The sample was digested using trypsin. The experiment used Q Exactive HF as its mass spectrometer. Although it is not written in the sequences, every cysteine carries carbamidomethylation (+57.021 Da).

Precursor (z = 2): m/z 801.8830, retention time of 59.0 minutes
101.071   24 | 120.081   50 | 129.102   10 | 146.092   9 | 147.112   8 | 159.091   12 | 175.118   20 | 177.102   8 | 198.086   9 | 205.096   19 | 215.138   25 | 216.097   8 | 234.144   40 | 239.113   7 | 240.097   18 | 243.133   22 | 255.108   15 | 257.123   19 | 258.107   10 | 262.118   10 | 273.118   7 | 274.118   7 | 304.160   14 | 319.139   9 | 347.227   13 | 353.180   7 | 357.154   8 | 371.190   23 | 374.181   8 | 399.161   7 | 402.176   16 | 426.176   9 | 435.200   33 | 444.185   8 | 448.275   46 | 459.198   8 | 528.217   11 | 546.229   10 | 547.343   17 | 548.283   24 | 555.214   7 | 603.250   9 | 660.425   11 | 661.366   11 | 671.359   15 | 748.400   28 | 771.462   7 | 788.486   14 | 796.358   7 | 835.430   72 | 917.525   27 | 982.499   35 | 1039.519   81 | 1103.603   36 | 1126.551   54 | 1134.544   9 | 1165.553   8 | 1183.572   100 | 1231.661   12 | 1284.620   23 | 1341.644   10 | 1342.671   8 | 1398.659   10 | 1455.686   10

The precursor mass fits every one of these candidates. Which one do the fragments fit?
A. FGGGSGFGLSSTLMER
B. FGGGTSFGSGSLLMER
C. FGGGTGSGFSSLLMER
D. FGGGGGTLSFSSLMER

C: FGGGTGSGFSSLLMER.

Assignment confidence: 99%
Peak annotations: 120.081 (imm F) | 175.118 (y1) | 177.102 (a2) | 198.086 (internal-GGT-H2O) | 205.096 (b2) | 216.097 (internal-GGT) | 262.118 (b3) | 273.118 (internal-GGGT) | 304.160 (y2) | 319.139 (b4) | 402.176 (b5-H2O) | 435.200 (y3) | 459.198 (b6-H2O) | 546.229 (b7-H2O) | 548.283 (y4) | 603.250 (b8-H2O) | 661.366 (y5) | 748.400 (y6) | 835.430 (y7) | 982.499 (y8) | 1039.519 (y9) | 1126.551 (y10) | 1165.553 (y11-H2O) | 1183.572 (y11) | 1284.620 (y12) | 1341.644 (y13) | 1398.659 (y14) | 1455.686 (y15)